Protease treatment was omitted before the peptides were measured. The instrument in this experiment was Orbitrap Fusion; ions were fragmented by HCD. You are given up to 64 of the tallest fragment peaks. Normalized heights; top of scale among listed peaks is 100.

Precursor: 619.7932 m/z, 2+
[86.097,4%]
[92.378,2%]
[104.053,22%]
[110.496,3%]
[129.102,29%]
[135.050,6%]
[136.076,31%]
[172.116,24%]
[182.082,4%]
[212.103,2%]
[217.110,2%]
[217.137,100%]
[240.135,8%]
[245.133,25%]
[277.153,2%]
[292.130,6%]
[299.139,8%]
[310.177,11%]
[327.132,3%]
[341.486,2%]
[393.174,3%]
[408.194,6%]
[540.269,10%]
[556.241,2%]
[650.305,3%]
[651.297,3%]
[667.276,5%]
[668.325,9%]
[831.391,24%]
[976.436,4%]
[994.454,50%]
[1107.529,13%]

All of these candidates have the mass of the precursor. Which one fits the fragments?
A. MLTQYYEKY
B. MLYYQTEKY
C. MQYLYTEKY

MLYYQTEKY, choice B. In terms of matched b and y ions, the counts are 5 for A, 9 for B and 4 for C.

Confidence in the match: confident
Annotation:
mz,ion
182.08,y1 +Y
310.18,y2 +K
540.27,y4 +TE
668.33,y5 +Q
831.39,y6 +Y
994.45,y7 +Y
1107.53,y8 +L
245.13,b2 +ML
408.19,b3 +Y
651.30,y5-NH3
976.44,y7-H2O
217.14,a2
292.13,YQ internal
299.14,YY-CO internal
327.13,YY internal
556.24,YYQT internal
86.10,Imm-L/I
104.05,Imm-M
136.08,Imm-Y